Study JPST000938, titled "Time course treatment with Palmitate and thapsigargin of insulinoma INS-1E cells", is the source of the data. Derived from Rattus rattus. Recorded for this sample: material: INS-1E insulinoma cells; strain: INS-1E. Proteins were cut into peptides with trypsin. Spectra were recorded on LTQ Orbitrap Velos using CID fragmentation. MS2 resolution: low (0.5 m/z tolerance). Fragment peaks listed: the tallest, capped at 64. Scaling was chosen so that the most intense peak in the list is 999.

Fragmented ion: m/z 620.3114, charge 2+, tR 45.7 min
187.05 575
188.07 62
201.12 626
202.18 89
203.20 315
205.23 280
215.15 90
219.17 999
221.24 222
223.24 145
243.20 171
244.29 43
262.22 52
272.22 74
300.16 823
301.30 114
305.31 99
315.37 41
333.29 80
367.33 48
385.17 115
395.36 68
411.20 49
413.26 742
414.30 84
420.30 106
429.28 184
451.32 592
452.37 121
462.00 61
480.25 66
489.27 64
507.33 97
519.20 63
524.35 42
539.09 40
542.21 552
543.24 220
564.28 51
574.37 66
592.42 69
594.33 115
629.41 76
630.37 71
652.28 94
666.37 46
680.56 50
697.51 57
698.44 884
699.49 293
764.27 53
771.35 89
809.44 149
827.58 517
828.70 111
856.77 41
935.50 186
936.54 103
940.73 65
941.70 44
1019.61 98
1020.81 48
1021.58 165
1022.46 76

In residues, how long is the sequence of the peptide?
A total of 8 residues.

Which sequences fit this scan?
[+42.0106]-AGELESC[+57.0215]K[+304.2054]
Match probability: 0.99
Other candidates: n/a

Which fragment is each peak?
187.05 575 ?
188.07 62 ?
201.12 626 ?
202.18 89 ?
203.20 315 ?
205.23 280 ?
215.15 90 ?
219.17 999 ?
221.24 222 ?
223.24 145 ?
243.20 171 ?
244.29 43 ?
262.22 52 ?
272.22 74 a3+
300.16 823 b3+
301.30 114 ?
305.31 99 ?
315.37 41 ?
333.29 80 ?
367.33 48 ?
385.17 115 ?
395.36 68 ?
411.20 49 ?
413.26 742 b4+
414.30 84 ?
420.30 106 ?
429.28 184 ?
451.32 592 y1+
452.37 121 y1+ M+1
462.00 61 ?
480.25 66 ?
489.27 64 ?
507.33 97 ?
519.20 63 ?
524.35 42 b5-H2O+
539.09 40 ?
542.21 552 b5+
543.24 220 b5+ M+1
564.28 51 ?
574.37 66 ?
592.42 69 ?
594.33 115 y2-NH3+
629.41 76 b6+
630.37 71 ?
652.28 94 ?
666.37 46 ?
680.56 50 ?
697.51 57 ?
698.44 884 y3+
699.49 293 y3+ M+1
764.27 53 ?
771.35 89 b7-H2O+
809.44 149 y4-H2O+
827.58 517 y4+
828.70 111 y4+ M+1
856.77 41 ?
935.50 186 ?
936.54 103 ?
940.73 65 ?
941.70 44 ?
1019.61 98 ?
1020.81 48 ?
1021.58 165 ?
1022.46 76 ?

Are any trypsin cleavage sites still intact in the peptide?
It has none.